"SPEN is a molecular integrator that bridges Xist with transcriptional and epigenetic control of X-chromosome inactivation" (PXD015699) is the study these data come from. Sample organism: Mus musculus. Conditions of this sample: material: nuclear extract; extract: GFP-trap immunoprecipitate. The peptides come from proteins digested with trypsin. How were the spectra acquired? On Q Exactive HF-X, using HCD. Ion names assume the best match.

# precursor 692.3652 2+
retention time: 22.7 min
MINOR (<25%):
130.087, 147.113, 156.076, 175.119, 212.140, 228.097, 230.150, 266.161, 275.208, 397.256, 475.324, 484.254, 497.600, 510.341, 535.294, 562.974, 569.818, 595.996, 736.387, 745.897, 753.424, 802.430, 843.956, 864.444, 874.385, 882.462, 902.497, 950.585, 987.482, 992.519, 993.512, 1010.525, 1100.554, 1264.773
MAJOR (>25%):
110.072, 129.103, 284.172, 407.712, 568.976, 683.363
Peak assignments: y1-H2O at 129.103, immonium H at 110.072, y2 at 284.172, precursor-H2O^2 at 683.363, y2-H2O at 266.161, y8 at 1010.525, y1 at 147.113, int. TK at 230.150, y7 at 882.462, y8-NH3 at 993.512, int. TK-H2O at 212.140, y4 at 510.341, b10 at 1100.554, y9^2 at 569.818, y3 at 397.256, y1-NH3 at 130.087, b8 at 874.385, b3-H2O at 228.097, y8-H2O at 992.519, b9 at 987.482, y6 at 753.424, y6-NH3 at 736.387, y7-H2O at 864.444, b5-H2O at 484.254
Candidates, best first:
1. GSTKQEQDLLHK (confidence 0.99)
Modified residues: none
Explained intensity: 70%
Backbone bonds with an ion: 8 of 11
Measured neutral mass: 1382.716 Da
Residues whose order the peaks leave open: G1-T3, Q7-D8